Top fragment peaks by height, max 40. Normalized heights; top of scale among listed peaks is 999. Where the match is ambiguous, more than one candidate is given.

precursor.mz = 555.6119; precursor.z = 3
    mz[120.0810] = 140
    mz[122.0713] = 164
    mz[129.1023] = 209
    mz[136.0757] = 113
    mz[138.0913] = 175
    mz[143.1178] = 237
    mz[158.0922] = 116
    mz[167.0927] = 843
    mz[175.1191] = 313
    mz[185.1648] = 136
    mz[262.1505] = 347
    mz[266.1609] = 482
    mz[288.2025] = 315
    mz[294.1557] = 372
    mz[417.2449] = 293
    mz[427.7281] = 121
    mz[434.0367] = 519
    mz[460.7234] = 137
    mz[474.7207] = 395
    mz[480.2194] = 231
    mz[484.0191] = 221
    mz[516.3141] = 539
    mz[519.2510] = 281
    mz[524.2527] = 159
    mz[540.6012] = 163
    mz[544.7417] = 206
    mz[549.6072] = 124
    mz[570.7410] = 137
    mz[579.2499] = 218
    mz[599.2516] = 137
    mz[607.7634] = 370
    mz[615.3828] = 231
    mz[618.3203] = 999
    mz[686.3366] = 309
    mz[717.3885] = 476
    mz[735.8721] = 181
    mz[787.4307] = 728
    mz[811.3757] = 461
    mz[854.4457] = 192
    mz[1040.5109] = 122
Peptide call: H[+57.0215]VMSIADHVVQESR (confidence 75%) or [+57.0215]-HVMSIADHVVQESR (confidence 15%)
The site of the modification is ambiguous.
Assigned peaks (top candidate):
    mz[120.0810] = 140 ?
    mz[122.0713] = 164 ?
    mz[129.1023] = 209 ?
    mz[136.0757] = 113 ?
    mz[138.0913] = 175 ?
    mz[143.1178] = 237 ?
    mz[158.0922] = 116 y1-NH3
    mz[167.0927] = 843 a1
    mz[175.1191] = 313 y1
    mz[185.1648] = 136 ?
    mz[262.1505] = 347 y2
    mz[266.1609] = 482 a2
    mz[288.2025] = 315 ?
    mz[294.1557] = 372 b2
    mz[417.2449] = 293 ?
    mz[427.7281] = 121 y7^2
    mz[434.0367] = 519 ?
    mz[460.7234] = 137 ?
    mz[474.7207] = 395 b8^2
    mz[480.2194] = 231 ?
    mz[484.0191] = 221 ?
    mz[516.3141] = 539 ?
    mz[519.2510] = 281 y4
    mz[524.2527] = 159 b9^2
    mz[540.6012] = 163 ?
    mz[544.7417] = 206 ?
    mz[549.6072] = 124 p-H2O^3
    mz[570.7410] = 137 ?
    mz[579.2499] = 218 ?
    mz[599.2516] = 137 ?
    mz[607.7634] = 370 ?
    mz[615.3828] = 231 ?
    mz[618.3203] = 999 y5
    mz[686.3366] = 309 y12^2
    mz[717.3885] = 476 y6
    mz[735.8721] = 181 y13^2
    mz[787.4307] = 728 ?
    mz[811.3757] = 461 b7
    mz[854.4457] = 192 y7
    mz[1040.5109] = 122 y9

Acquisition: Sample conditions: method: data-dependent acquisition. Digestion enzyme: trypsin. Fragmentation used: HCD.